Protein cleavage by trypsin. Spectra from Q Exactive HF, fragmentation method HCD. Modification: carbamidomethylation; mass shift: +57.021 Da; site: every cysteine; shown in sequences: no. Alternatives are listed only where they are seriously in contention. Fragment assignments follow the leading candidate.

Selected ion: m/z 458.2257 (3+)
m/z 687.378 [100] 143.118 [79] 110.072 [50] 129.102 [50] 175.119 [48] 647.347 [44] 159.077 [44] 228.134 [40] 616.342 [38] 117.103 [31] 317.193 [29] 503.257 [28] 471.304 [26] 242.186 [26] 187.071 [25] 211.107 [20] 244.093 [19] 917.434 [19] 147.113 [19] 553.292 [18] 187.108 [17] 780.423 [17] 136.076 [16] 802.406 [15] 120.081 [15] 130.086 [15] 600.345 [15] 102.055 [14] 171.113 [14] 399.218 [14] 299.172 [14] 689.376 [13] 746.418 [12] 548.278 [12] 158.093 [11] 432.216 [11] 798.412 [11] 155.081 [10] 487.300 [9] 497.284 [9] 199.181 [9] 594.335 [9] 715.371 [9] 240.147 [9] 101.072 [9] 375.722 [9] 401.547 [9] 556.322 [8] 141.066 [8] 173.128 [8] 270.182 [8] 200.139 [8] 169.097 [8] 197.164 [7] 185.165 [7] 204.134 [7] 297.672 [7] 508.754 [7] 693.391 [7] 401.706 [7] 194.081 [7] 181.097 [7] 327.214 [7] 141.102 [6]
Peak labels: 175.119 (y1); 471.304 (y4); 600.345 (y5); 715.371 (y6); 802.406 (y7); 401.706 (y7^2); 917.434 (y8); 508.754 (y9^2); 187.071 (b2); 244.093 (b3); 158.093 (y1-NH3); 159.077 (a2); 270.182 (int(GLV)); 102.055 (E immonium)
Peptide candidates:
  DAGLVDSDEPAKR - very likely
Mods: none
Elemental formula: C56H93N17O23
Precursor mass error: -5.6 ppm
Bonds covered: 9 of 12
Neutral mass: 1371.655 Da
Order taken from the database: D1-A2, P10-K12